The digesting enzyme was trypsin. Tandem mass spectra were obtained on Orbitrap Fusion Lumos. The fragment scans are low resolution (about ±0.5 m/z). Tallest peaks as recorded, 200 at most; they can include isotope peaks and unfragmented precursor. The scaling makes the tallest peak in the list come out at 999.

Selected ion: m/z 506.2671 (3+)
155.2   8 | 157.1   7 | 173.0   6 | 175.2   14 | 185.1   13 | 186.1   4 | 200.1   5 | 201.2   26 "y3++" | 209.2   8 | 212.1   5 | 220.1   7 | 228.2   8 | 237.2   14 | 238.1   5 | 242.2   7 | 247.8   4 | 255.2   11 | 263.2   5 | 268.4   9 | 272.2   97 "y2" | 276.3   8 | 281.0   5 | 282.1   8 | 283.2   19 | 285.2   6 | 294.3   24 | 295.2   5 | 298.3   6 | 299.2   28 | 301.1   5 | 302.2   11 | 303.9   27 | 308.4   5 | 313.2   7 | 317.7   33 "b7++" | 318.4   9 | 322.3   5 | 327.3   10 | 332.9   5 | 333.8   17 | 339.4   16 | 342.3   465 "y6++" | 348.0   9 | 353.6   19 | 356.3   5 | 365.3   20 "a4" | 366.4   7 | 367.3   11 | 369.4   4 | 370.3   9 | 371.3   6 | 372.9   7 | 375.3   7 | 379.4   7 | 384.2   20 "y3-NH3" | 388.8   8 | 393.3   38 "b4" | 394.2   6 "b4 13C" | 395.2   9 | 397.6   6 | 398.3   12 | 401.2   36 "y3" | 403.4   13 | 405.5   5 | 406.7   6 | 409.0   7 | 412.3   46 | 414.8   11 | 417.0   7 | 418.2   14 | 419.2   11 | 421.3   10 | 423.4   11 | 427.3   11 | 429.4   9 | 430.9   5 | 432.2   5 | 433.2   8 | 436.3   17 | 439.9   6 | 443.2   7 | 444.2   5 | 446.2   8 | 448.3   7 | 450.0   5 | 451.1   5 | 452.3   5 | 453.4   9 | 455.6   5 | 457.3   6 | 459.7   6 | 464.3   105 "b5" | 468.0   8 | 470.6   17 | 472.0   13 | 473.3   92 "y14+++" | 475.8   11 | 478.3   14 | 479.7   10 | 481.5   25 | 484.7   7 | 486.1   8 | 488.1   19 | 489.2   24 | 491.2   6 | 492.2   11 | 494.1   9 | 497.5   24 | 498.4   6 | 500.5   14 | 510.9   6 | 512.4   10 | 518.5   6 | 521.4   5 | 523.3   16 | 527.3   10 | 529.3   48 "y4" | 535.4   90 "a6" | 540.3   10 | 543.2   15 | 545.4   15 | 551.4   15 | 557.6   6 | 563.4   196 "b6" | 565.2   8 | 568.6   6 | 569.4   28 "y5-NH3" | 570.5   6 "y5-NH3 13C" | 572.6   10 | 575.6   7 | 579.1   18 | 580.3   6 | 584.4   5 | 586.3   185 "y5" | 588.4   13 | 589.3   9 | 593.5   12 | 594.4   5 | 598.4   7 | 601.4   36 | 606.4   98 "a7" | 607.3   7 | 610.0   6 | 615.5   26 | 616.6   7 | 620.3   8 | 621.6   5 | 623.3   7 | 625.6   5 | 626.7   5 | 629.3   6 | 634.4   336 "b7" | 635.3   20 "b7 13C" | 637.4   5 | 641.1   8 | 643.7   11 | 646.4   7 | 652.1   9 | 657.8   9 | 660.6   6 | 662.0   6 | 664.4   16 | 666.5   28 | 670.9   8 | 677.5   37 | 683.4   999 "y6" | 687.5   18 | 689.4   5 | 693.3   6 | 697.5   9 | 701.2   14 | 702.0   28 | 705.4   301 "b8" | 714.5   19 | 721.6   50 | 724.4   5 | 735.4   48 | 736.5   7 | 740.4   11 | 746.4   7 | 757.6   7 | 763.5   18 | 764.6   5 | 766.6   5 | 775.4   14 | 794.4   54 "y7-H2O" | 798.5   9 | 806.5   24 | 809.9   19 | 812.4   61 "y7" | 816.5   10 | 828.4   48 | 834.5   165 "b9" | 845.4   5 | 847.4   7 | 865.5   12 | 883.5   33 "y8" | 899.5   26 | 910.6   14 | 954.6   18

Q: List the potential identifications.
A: VHGVAVAAEPGQEPR
Probability correct: 99%